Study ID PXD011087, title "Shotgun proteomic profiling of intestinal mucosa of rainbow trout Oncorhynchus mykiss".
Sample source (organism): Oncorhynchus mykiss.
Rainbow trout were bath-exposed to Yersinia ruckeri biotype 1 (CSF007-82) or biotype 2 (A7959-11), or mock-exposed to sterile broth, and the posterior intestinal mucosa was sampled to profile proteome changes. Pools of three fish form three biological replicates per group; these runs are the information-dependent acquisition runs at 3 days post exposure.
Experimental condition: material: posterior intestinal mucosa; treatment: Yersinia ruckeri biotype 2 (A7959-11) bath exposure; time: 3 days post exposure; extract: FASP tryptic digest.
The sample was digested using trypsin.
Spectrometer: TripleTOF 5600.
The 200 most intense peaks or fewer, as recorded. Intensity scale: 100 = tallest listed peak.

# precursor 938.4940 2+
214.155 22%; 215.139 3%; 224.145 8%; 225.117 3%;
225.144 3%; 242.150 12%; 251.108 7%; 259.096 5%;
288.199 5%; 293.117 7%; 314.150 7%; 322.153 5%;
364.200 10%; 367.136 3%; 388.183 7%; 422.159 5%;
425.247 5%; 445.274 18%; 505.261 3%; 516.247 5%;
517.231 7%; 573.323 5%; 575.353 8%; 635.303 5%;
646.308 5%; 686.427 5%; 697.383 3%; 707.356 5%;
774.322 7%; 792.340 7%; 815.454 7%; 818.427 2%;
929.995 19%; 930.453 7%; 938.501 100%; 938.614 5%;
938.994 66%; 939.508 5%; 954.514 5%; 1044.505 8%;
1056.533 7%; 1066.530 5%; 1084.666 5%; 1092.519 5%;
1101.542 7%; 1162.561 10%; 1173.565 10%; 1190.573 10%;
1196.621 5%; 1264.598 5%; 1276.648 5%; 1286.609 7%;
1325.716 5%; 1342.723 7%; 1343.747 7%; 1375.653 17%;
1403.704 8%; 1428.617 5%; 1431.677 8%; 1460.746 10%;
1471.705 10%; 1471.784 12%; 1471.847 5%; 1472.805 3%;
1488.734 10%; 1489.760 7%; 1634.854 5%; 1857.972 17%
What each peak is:
445.27,y4
686.43,y6 +LQ
815.45,y7 +E
1084.67,y9 +LR
1342.72,y11 +EE
1471.78,y12 +E
1634.85,y13 +Y
242.15,b2 +QI
792.34,b6
1190.57,b9 +LRE
1488.73,b12 +LQG
1325.72,y11-NH3
388.18,b3-NH3
516.25,b4-H2O
517.23,b4-NH3
774.32,b6-H2O
1044.51,b8-NH3
1173.57,b9-NH3
1286.61,b10-NH3
707.36,b11-H2O++
1471.71,b12-NH3
214.16,a2
1460.75,a12
930.00,precursor-NH3++
938.50,precursor++
422.16,int. YEE
Proposed sequence: QIYEEELRELQGQIK - 99%
Mods: none; Elemental formula: C82H134N22O28; Error: -0.2 ppm; Cleavages seen: 8 of 14; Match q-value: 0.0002; Neutral mass: 1874.973 Da; Residues the ladder does not order: Q1-I2, L7-R8, L10-Q11, Q13-K15